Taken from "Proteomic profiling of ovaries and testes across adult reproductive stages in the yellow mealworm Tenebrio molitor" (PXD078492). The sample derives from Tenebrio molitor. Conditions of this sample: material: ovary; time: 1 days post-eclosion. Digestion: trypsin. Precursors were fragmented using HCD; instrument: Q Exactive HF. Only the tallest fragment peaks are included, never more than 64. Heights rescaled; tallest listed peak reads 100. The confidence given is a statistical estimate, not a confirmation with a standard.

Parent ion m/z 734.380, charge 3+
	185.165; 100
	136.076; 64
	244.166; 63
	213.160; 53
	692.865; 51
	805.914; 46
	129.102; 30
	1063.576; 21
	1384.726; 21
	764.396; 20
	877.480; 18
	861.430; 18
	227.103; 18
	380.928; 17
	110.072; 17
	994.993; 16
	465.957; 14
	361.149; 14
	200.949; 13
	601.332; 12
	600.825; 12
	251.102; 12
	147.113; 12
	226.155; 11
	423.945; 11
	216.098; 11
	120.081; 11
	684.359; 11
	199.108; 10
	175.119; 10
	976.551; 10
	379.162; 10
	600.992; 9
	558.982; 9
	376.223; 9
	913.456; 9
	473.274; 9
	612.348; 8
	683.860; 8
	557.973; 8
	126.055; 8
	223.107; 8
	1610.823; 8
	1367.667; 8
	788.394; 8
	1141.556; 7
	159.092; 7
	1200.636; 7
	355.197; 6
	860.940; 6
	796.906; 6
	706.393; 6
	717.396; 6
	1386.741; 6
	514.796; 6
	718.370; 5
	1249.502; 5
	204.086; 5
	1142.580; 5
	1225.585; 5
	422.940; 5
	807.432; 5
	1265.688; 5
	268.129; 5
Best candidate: LVYSQPEPSHSVIYQTQPK (0.99)
Mods: none; Formula: C100H153N25O31; Calculated mass: 2200.1164 Da; Explained intensity: 78%; Protein: Spermatophorin SP23 (SP23, Q27022); Organism: Tenebrio molitor
Assignments:
immonium H	110.072
y1-H2O	129.102
immonium Y	136.076
y1	147.113
a2	185.165
int. PE-CO	199.108
b2	213.160
int. SQ	216.098
int. YS-CO	223.107
y2-H2O	226.155
int. PE	227.103
y2	244.166
int. YS	251.102
y3-NH3	355.197
int. YSQ-H2O	361.149
b3	376.223
int. YSQ	379.162
y4	473.274
y10++	600.825
y5	601.332
y12-H2O++	683.860
y12-NH3++	684.359
y12++	692.865
y6	764.396
y14-H2O++	796.906
y14++	805.914
y15-H2O++	860.940
y15-NH3++	861.430
y7	877.480
y16++	913.456
y8	976.551
y17++	994.993
y9	1063.576
y10	1200.636
b11	1225.585
y12	1384.726
y14	1610.823